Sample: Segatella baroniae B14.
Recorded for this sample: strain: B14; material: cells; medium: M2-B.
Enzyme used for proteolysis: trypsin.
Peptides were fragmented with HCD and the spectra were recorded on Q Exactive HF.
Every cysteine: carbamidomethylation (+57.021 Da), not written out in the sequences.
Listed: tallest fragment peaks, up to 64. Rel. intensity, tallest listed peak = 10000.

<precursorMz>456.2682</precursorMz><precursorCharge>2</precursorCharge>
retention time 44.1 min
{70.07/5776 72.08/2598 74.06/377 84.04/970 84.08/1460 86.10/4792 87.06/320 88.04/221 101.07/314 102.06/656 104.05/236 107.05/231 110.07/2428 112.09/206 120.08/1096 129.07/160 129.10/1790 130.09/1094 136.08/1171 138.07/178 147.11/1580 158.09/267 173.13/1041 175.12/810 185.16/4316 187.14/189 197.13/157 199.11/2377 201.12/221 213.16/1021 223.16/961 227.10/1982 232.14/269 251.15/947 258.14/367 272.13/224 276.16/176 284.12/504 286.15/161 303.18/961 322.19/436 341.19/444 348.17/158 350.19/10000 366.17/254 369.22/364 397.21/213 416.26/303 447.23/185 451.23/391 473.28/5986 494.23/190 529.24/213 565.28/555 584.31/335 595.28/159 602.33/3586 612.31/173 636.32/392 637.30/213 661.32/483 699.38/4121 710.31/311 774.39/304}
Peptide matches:
#1 LVPEGIAGR - 99%
Mods: none
Formula: C40H70N12O12
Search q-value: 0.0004
Protein's organism: Segatella baroniae
Residues the ladder does not order: L1-V2
What each peak is: y1 +R (175.12) | y2 +G (232.14) | y3 +A (303.18) | y4 +I (416.26) | y5 +G (473.28) | y6 +E (602.33) | y7 +P (699.38) | y7++ (350.19) | b2 +LV (213.16) | y1-NH3 (158.09) | y3-NH3 (286.15) | y6-H2O (584.31) | y7-H2O++ (341.19) | a2 (185.16) | int(AG-CO) (101.07) | int(AG) (129.07) | int(VP) (197.13) | int(PE-CO) (199.11) | int(PE) (227.10) | int(PEG) (284.12) | int(PEGI) (397.21) | immonium P (70.07) | immonium V (72.08) | immonium E-H2O (84.04) | immonium L/I (86.10) | immonium E (102.06) | immonium R-NH3 (112.09)